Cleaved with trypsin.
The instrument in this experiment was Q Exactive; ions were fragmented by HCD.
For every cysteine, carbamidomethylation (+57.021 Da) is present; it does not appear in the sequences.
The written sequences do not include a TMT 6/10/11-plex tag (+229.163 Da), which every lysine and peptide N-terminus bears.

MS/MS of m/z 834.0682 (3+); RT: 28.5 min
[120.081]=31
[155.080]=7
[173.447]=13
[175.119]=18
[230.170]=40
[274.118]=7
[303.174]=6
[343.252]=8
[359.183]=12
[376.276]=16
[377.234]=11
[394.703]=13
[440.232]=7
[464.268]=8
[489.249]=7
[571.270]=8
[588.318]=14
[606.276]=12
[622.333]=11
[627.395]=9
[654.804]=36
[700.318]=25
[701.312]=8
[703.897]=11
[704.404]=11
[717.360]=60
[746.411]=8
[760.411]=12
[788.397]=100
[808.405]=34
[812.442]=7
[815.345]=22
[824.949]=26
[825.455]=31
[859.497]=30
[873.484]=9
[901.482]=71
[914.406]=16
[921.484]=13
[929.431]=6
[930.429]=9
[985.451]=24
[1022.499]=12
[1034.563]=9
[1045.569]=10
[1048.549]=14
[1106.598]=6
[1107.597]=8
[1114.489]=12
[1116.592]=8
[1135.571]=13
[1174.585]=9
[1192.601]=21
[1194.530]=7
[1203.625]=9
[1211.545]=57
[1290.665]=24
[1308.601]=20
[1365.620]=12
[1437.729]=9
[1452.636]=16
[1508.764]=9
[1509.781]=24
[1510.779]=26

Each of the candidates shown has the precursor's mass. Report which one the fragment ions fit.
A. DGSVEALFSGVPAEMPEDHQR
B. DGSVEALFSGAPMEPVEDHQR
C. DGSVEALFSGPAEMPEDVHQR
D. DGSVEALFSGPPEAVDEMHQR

Choice D, DGSVEALFSGPPEAVDEMHQR.

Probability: 99%
Matched peaks:
- y1, 175.119
- y2, 303.174
- y3, 440.232
- y4, 571.270
- y5, 700.318
- y6, 815.345
- y7, 914.406
- y8, 985.451
- y9, 1114.489
- y10, 1211.545
- y10 2+, 606.276
- y11, 1308.601
- y11 2+, 654.804
- y12, 1365.620
- y13, 1452.636
- b3, 489.249
- b4, 588.318
- b5, 717.360
- b6, 788.397
- b7, 901.482
- b8, 1048.549
- b9, 1135.571
- b10, 1192.601
- y10-NH3, 1194.530
- b10-H2O, 1174.585
- a7, 873.484
- internal-GP, 155.080
- immonium F, 120.081
- cleaved tag, 230.170